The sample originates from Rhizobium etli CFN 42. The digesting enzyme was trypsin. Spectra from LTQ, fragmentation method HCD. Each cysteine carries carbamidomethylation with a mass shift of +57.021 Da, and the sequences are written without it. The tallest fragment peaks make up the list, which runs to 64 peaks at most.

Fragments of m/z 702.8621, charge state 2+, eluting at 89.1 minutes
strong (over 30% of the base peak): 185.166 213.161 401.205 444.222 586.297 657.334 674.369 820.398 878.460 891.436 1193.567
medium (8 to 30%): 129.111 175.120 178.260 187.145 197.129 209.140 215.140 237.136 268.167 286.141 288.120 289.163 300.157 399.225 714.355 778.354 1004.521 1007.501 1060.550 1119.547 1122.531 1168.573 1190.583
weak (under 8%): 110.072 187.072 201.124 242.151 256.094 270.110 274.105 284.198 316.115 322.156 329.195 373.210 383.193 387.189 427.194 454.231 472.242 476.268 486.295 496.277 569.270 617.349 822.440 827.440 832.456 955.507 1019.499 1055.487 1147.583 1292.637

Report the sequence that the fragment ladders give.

The precursor ion at m/z 702.8621 carries charge 2+, so its neutral mass is 1403.710 Da.

Here is the y series, read from the C-terminus and starting from water plus a proton (19.018):
y1 175.120: +156.102 = R
y2 289.163: +114.043 = N
y? 586.297: +297.134 = an unread stretch
y? 657.334: +71.037 = A
y? 820.398: +163.064 = Y
y? 891.436: +71.038 = A
y? 1004.521: +113.085 = L/I
y? 1119.547: +115.026 = D
y? 1190.583: +71.036 = A
Delta (MH+ - last y): 214.13 = perhaps L/I + T (order unknown)

The b ladder begins at 1.007 (a proton) and is read from the N-terminus:
b2 215.140: +214.133 = perhaps L/I + T (order unknown)
b? 401.205: +186.065 = perhaps W, or A + D, or E + G (order unknown)

What the steps support is (214.133 Da)ADLAYA(297.134 Da)NR; they leave the rest open. L = Leu or Ile.

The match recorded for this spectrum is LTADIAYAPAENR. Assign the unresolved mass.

The gap of 214.133 is LT, calculated 214.132.
The gap of 297.134 is PAE, calculated 297.132.
Its calculated mass is 1403.704 Da, and the precursor gives 1403.710.

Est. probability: 99%
Fragment ions: 175.120 y1, 289.163 y2, 586.297 y5, 657.334 y6, 820.398 y7, 891.436 y8, 1004.521 y9, 1119.547 y10, 1190.583 y11, 215.140 b2, 401.205 b4, 569.270 y5-17, 197.129 b2-18, 268.167 b3-18, 383.193 b4-18, 496.277 b5-18, 187.145 a2, 373.210 a4, 270.110 int(TAD-18), 288.120 int(TAD), 300.157 int(ADI)
Apparently also in the isolation window: GTDIQLGGNLDM[+15.9949]R [z=2] - 274.105 b3, 322.156 y2, 387.189 b4, 778.354 y7, 1019.499 y9